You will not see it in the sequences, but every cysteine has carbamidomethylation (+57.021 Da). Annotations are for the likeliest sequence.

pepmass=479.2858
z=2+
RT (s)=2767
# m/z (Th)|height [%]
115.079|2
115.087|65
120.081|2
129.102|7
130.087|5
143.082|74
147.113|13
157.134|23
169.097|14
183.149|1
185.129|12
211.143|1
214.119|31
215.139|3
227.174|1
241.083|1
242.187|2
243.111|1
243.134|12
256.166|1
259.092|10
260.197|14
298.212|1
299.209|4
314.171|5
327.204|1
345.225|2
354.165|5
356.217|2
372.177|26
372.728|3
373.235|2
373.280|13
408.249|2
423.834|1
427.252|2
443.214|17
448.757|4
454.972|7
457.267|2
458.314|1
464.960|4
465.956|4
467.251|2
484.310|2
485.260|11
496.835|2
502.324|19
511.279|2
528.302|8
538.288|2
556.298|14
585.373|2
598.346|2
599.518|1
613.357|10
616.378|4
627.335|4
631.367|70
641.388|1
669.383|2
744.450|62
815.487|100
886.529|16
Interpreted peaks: 147.113 [y1 +K]; 260.197 [y2 +L]; 373.280 [y3 +L]; 502.324 [y4 +E]; 631.367 [y5 +E]; 744.450 [y6 +L]; 372.728 [y6^2]; 815.487 [y7 +A]; 408.249 [y7^2]; 886.529 [y8 +A]; 143.082 [b2 +AA]; 214.119 [b3 +A]; 327.204 [b4 +L]; 129.102 [y1-H2O]; 130.087 [y1-NH3]; 242.187 [y2-H2O]; 484.310 [y4-H2O]; 613.357 [y5-H2O]; 115.087 [a2]; 299.209 [a4]; 157.134 [int. AL-CO]; 185.129 [int. AL]; 215.139 [int. LE-CO]; 227.174 [int. LL]; 241.083 [int. EE-H2O]; 243.134 [int. LE]; 256.166 [int. AAL]; 259.092 [int. EE]; 314.171 [int. ALE]; 354.165 [int. LEE-H2O]; 356.217 [int. ELL]; 372.177 [int. LEE]; 443.214 [int. ALEE]; 485.260 [int. LEEL]
Plausible peptides: {"AAALEELLK": "99%"}
Chemical formula: C43H76N10O14
Calculated monoisotopic mass: 956.5542 Da
Error: +2.9 ppm
Intensity explained: 87%
Cleavages seen: 8 of 8
Order not shown by the fragments: none

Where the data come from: Sample: Homo sapiens. Fragmentation by HCD.